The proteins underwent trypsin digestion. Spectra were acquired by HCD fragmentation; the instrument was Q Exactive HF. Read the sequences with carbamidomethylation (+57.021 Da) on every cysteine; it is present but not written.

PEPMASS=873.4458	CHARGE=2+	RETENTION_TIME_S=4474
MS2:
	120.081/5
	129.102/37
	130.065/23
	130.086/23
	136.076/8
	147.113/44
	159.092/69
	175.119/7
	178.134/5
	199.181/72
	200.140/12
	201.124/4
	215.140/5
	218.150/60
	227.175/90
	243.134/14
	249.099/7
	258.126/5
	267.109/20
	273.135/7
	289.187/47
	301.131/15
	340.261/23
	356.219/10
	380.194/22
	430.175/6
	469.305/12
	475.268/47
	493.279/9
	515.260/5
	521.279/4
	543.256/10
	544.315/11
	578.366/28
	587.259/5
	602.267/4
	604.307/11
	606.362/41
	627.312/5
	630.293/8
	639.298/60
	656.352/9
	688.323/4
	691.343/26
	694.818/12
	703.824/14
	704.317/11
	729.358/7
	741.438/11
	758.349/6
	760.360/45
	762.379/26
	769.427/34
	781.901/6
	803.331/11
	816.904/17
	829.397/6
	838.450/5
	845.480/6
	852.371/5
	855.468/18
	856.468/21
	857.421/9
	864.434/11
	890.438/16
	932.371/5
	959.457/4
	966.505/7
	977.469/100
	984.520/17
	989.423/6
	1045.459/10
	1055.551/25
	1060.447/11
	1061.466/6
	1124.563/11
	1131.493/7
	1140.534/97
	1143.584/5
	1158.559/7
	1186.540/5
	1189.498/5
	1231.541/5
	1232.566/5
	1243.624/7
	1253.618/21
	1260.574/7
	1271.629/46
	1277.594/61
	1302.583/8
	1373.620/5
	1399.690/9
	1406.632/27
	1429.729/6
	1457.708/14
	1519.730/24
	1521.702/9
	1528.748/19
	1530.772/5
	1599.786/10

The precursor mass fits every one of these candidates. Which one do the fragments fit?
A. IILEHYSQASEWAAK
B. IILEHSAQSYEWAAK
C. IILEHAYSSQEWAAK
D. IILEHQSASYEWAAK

Candidate A, IILEHYSQASEWAAK. How many b and y ions does each candidate match? 29 for A, 22 for B, 22 for C and 22 for D.

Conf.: 99%
Matched peaks: y1-H2O (129.102) | y1-NH3 (130.086) | Imm-Y (136.076) | y1 (147.113) | Imm-W (159.092) | a2 (199.181) | y2-H2O (200.140) | y2-NH3 (201.124) | int(LE-CO) (215.140) | y2 (218.150) | b2 (227.175) | int(LE) (243.134) | int(EH-H2O) (249.099) | int(WA) (258.126) | int(EH) (267.109) | int(HY-CO) (273.135) | y3 (289.187) | int(HY) (301.131) | b3 (340.261) | int(ILE) (356.219) | int(LEH) (380.194) | int(EHY) (430.175) | b4 (469.305) | y4 (475.268) | int(ILEH) (493.279) | int(LEHY) (543.256) | a5 (578.366) | y5 (604.307) | b5 (606.362) | b11-H2O++ (627.312) | y11-H2O++ (630.293) | y11++ (639.298) | y6 (691.343) | y12-H2O++ (694.818) | y12++ (703.824) | b12++ (729.358) | y13++ (760.360) | y7 (762.379) | b6 (769.427) | y14++ (816.904) | b7-H2O (838.450) | precursor-H2O++ (864.434) | y8 (890.438) | y9-H2O (959.457) | b8-H2O (966.505) | y9 (977.469) | b8 (984.520) | b9 (1055.551) | y10 (1140.534) | b11-H2O (1253.618) | y11-NH3 (1260.574) | b11 (1271.629) | y11 (1277.594) | y12 (1406.632) | b12 (1457.708) | y13 (1519.730) | b13 (1528.748) | b14 (1599.786)